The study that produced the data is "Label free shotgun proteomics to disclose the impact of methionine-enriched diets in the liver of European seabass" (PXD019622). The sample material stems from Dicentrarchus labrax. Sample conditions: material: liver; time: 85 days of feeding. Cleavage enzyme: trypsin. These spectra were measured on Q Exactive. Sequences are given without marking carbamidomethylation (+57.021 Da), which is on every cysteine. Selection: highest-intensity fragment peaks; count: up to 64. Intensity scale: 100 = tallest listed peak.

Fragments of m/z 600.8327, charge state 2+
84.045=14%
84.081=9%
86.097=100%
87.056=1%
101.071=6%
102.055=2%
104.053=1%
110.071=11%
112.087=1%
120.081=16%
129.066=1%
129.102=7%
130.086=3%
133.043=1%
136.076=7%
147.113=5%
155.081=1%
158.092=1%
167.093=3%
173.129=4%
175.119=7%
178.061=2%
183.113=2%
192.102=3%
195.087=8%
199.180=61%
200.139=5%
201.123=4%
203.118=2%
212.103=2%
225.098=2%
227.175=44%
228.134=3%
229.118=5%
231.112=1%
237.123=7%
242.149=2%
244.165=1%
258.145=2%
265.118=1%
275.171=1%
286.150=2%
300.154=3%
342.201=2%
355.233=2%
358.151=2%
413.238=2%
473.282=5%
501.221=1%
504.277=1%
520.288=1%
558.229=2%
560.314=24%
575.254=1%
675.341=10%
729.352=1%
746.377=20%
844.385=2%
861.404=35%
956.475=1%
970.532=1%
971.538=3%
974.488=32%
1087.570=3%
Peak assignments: 84.045 [Q-NH3 immonium] | 86.097 [L/I immonium] | 101.071 [Q immonium] | 112.087 [R-NH3 immonium] | 158.092 [y1-NH3] | 175.119 [y1] | 199.180 [a2] | 201.123 [int(ID-CO)] | 227.175 [b2] | 229.118 [int(ID)] | 242.149 [int(LQ)] | 258.145 [int(SGL)] | 286.150 [y2-NH3] | 300.154 [int(IDA)] | 342.201 [int(LID)] | 413.238 [int(LIDA)] | 473.282 [y4] | 560.314 [y5] | 675.341 [y6] | 729.352 [y7-NH3] | 746.377 [y7] | 844.385 [y8-NH3] | 861.404 [y8] | 956.475 [y9-H2O] | 974.488 [y9] | 1087.570 [y10]
Leading candidate: ILIDADSGLQR
Probability correct: 99%
Modified residues: none
Calculated mass: 1199.6510 Da
Precursor mass error: -0.1 ppm
Protein: Constitutive coactivator of PPAR-gamma-like protein 2 (fam120c, A0A8P4GN28)
Protein positions: 59-69
Organism: Dicentrarchus labrax
Precursor neutral mass: 1199.651 Da
Order not shown by the fragments: G8-Q10